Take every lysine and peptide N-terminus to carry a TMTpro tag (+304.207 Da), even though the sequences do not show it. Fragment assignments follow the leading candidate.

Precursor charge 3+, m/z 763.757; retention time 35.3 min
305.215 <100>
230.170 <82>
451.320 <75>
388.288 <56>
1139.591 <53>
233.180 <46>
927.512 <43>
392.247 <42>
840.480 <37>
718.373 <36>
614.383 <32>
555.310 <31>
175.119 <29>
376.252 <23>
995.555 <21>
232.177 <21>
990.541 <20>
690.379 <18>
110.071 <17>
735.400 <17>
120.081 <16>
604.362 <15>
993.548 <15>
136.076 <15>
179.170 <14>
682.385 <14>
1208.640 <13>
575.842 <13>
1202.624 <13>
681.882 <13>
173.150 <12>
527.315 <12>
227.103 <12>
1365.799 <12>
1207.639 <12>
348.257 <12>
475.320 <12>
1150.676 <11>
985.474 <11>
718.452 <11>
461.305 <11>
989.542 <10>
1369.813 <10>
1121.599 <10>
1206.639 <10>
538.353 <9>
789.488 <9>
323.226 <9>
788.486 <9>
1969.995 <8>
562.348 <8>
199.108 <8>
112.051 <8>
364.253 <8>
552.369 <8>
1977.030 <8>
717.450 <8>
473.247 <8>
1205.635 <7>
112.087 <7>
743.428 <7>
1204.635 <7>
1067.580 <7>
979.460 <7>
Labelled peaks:
| m/z | ion |
|---|---|
| 136.076 | imm Y |
| 305.215 | whole tag |
| 364.253 | a1+ |
| 392.247 | b1+ |
| 451.320 | y1+ |
| 527.315 | a2+ |
| 555.310 | b2+ |
| 575.842 | b4++ |
| 614.383 | y2+ |
| 681.882 | b6++ |
| 682.385 | b6++ 13C |
| 690.379 | a3+ |
| 718.373 | b3+ |
| 743.428 | y3+ |
| 840.480 | y4+ |
| 927.512 | y5+ |
| 1139.591 | y7+ |
| 1150.676 | b4+ |
Best hit: SYYKPDSPEYK
ID confidence: 0.99
Elemental formula: C88[13C]21H164N16[15N]6O30
Calculated mass: 2288.2510 Da
Intensity explained: 45%
Backbone bonds with an ion: 9 of 10
Order taken from the database: P5-D6

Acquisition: The sample was taken from Homo sapiens. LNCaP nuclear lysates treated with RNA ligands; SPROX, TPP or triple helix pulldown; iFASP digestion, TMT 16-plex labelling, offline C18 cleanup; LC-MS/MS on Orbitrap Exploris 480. Experimental condition: strain: LNCaP; material: nuclear lysate. Protein cleavage by trypsin. Spectra were acquired by HCD fragmentation; the instrument was Orbitrap Exploris 480.